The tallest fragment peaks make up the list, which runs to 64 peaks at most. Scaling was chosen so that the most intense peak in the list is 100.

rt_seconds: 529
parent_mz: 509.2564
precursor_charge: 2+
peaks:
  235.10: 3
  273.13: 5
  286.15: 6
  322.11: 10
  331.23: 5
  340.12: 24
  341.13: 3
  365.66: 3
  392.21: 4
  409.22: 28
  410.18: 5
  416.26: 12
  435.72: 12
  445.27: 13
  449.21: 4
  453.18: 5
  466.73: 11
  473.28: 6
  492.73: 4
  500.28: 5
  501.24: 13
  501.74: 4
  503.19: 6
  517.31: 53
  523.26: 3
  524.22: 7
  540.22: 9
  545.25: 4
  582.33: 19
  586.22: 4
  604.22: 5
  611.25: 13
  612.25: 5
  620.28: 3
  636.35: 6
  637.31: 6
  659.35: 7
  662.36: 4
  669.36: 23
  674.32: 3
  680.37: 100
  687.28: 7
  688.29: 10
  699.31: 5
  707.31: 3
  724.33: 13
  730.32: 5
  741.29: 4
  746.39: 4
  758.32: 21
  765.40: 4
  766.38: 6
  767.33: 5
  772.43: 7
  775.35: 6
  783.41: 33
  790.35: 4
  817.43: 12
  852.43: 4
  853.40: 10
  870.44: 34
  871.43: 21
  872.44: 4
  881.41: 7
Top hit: FSNSHNALK
ID confidence: 0.99
Modifications: none
Formula: C44H68N14O14
Theoretical neutral mass: 1016.5039 Da
Cleavages seen: 7 of 8
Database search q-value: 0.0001
Protein match: Creatine kinase B-type (CKB, P12277)
Taxon: Homo sapiens
Cleavage: one end was not made by the enzyme
Order not fixed by the main ion series: L8-K9
Explained peaks: y3 = 331.23 | y4 = 445.27 | y5 = 582.33 | y6 = 669.36 | y7 = 783.41 | y7++ = 392.21 | y8 = 870.44 | y8++ = 435.72 | b2 = 235.10 | b6 = 687.28 | b7 = 758.32 | y7-H2O = 765.40 | y7-NH3 = 766.38 | y8-H2O = 852.43 | b7-NH3 = 741.29 | a7 = 730.32 | internal-SHNA = 410.18 | internal-NSHN = 453.18

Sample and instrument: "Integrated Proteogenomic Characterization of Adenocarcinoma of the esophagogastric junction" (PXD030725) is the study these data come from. The sample derives from Homo sapiens. The sample: material: esophagogastric junction tissue. Digestion enzyme: trypsin. The mass spectrometer used for acquisition was autoflex.